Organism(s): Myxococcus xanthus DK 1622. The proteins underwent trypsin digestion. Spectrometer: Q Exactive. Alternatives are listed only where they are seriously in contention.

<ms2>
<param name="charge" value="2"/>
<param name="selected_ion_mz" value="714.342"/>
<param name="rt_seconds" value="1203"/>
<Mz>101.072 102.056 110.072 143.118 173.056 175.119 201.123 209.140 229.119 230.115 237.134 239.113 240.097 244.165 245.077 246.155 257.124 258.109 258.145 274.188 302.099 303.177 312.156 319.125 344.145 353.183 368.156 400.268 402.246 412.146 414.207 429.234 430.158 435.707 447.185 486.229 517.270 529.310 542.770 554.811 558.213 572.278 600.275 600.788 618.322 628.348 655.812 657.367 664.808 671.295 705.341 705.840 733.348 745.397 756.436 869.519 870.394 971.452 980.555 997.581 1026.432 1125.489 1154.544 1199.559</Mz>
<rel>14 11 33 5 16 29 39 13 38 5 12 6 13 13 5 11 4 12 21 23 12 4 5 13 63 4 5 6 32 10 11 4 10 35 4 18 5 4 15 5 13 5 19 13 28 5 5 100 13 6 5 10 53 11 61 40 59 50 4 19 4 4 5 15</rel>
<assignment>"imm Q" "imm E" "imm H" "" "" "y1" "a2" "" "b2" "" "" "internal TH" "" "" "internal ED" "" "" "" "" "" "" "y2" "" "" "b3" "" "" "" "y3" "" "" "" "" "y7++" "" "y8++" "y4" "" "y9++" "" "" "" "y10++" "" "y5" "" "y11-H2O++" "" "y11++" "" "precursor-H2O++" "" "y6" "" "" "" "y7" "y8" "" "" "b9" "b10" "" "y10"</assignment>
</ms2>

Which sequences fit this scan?
VEDLTHDTDVQR
Est. probability: 0.99

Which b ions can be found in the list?
b2, b3, b9 and b10.

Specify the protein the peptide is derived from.
Lysophospholipase AgmH (agmH, Q1D3G9), residues 169 to 180.

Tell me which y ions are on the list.
y1, y2, y3, y4, y5, y6, y7, y8, y9, y10 and y11.